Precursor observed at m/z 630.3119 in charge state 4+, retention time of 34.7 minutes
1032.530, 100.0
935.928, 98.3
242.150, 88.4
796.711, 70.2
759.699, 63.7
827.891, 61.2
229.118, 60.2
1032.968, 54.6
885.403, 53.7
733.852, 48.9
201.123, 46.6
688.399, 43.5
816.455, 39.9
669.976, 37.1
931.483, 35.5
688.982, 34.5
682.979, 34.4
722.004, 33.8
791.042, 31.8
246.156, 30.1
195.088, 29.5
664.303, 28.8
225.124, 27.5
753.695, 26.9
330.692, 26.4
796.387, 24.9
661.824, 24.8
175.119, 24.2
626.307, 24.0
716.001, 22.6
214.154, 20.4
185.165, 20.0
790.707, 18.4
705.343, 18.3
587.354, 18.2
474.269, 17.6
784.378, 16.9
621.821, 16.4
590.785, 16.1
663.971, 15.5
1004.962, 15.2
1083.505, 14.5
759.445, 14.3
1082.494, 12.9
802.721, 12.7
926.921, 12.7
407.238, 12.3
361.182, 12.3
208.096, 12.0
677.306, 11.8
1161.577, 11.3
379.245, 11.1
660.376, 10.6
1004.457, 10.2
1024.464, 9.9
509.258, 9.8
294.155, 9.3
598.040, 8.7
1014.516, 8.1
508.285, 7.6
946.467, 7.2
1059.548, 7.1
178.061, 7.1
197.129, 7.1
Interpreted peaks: y1 (175.119), y5 (660.376), y5++ (330.692), y8++ (509.258), y9++ (590.785), y10++ (626.307), y11++ (661.824), y12++ (705.343), y13++ (733.852), y14++ (784.378), y15++ (827.891), y16++ (885.403), y17++ (935.928), y18++ (1004.457), y18+++ (669.976), y19++ (1032.968), y19+++ (688.982), y20++ (1082.494), y20+++ (722.004), y21+++ (759.699), b2 (242.150), y17-H2O++ (926.921), y19-NH3++ (1024.464), b2-NH3 (225.124), a2 (214.154), GH internal (195.088), LS internal (201.123), DL internal (229.118), VGH internal (294.155), IVGH internal (407.238), y18++ 13C (1004.962)
Best match: IQIVGHTDSTGSAAYNQDLSERR [confident]
Modified residues: none
Calculated monoisotopic mass: 2517.2208 Da
Backbone bonds with an ion: 16 of 22
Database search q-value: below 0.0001
From protein: OmpA/MotB domain protein (Pden_2875, A1B615)

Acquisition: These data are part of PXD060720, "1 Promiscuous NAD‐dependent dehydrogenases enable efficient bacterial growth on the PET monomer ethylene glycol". The sample originates from Paracoccus denitrificans SD1. Sample conditions: material: cells. Protease for the digest: trypsin. Instrument = Orbitrap Exploris 480; fragmentation = HCD.